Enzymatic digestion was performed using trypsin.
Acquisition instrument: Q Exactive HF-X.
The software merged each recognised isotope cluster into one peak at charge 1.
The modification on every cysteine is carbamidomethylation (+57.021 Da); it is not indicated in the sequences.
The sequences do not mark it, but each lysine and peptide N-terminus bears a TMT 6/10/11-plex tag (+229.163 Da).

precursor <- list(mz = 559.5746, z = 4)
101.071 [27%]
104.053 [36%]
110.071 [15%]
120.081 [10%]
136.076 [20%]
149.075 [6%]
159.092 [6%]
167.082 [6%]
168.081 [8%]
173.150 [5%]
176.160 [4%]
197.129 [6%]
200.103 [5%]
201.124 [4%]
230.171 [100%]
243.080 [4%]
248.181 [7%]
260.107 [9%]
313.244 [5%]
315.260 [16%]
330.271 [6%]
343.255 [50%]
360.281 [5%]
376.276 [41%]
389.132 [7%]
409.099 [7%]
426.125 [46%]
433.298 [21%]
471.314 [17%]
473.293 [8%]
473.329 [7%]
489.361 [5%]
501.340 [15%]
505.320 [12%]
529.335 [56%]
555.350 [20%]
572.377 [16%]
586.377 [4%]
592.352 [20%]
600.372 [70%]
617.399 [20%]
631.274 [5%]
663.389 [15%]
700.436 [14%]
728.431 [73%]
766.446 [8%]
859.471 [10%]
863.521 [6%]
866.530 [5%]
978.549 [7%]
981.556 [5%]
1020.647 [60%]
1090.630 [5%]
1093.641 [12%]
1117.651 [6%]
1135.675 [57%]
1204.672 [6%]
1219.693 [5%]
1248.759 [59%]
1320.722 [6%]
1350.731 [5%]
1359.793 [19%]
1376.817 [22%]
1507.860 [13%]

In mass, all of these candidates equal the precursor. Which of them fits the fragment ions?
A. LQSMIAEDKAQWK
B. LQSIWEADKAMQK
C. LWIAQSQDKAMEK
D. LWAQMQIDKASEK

Pick D, LWAQMQIDKASEK. b and y ion matches: 3 for A, 3 for B, 4 for C and 14 for D.

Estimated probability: 99%
Fragment matches:
  376.28 y1
  505.32 y2
  592.35 y3
  663.39 y4
  1020.65 y5
  1135.68 y6
  1248.76 y7
  1376.82 y8
  1507.86 y9
  343.26 b1
  529.34 b2
  600.37 b3
  728.43 b4
  859.47 b5
  1359.79 y8-NH3
  315.26 a1
  501.34 a2
  572.38 a3
  700.44 a4
  200.10 int. AQ
  260.11 int. QM
  473.29 int. DK
  586.38 int. IDK
  101.07 Q immonium
  104.05 M immonium
  159.09 W immonium
  230.17 tag ion